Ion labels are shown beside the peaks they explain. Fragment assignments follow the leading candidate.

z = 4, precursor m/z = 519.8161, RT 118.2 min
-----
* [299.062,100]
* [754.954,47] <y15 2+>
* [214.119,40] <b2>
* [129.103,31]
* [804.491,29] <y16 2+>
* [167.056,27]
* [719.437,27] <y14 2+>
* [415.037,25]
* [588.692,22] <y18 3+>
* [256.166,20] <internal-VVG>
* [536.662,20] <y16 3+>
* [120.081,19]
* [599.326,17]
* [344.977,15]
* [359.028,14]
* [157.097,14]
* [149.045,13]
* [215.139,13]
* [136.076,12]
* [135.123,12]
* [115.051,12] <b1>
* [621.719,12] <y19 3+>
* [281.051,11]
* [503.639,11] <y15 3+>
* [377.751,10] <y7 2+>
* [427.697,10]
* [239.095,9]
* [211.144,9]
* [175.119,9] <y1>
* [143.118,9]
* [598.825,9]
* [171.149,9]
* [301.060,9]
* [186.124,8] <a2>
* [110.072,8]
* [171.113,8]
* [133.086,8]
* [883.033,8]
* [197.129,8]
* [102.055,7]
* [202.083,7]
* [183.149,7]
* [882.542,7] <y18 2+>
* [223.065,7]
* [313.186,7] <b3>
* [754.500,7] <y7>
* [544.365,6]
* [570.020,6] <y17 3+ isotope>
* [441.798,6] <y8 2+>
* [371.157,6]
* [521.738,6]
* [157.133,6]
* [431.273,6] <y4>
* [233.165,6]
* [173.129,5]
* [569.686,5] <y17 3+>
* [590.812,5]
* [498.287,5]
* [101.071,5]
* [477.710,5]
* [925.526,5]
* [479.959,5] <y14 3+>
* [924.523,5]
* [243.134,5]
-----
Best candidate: (+43.01)-AVVGVVAGGGRIDKPILKAGR
Est. probability: 99%
Molecular formula: C91H162N30O25; Precursor mass error: +1.2 ppm; Order taken from the database: G8-D13, P15-L17, K18-G20

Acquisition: Source organism: Homo sapiens. Q-Exactive Plus LC-MS/MS proteomics of cell lysate; S1-S4 are fractions or sample sets, with 'Neg' and 'Pos' probably denoting set labels. Enzyme: trypsin. How were the ions fragmented? By HCD.